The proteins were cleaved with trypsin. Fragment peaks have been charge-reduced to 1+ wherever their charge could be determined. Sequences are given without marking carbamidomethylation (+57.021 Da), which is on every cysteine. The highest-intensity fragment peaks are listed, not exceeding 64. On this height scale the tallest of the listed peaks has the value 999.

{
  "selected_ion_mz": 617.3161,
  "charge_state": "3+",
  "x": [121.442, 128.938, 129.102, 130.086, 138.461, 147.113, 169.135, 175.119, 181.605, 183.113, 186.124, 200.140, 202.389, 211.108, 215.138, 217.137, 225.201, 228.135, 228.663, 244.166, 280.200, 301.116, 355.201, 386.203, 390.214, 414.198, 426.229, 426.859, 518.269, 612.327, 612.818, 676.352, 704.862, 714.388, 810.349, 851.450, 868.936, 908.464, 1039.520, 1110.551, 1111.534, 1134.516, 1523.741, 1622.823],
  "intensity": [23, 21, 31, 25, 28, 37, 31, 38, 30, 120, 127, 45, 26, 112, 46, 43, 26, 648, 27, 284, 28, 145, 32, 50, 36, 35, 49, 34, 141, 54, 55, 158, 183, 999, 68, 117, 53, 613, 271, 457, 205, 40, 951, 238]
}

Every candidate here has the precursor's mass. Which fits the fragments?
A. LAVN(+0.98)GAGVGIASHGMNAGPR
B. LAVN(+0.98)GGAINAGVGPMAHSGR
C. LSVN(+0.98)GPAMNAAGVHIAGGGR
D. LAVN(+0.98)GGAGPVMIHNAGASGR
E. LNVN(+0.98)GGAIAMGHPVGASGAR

Selected: E, LNVN(+0.98)GGAIAMGHPVGASGAR. How many b and y ions match? 3 for A, 3 for B, 2 for C, 4 for D and 16 for E.

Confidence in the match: high
Peak annotations:
m/z 175.119: y1+
m/z 390.214: y4+
m/z 518.269: y6+
m/z 714.388: y8+
m/z 851.450: y9+
m/z 426.229: y9++
m/z 908.464: y10+
m/z 1039.520: y11+
m/z 1110.551: y12+
m/z 612.327: y13++
m/z 676.352: y15++
m/z 704.862: y16++
m/z 1523.741: y17+
m/z 1622.823: y18+
m/z 868.936: y19++
m/z 228.135: b2+
m/z 211.108: b2-NH3+
m/z 200.140: a2+
m/z 301.116: internal N(+0.98)GGA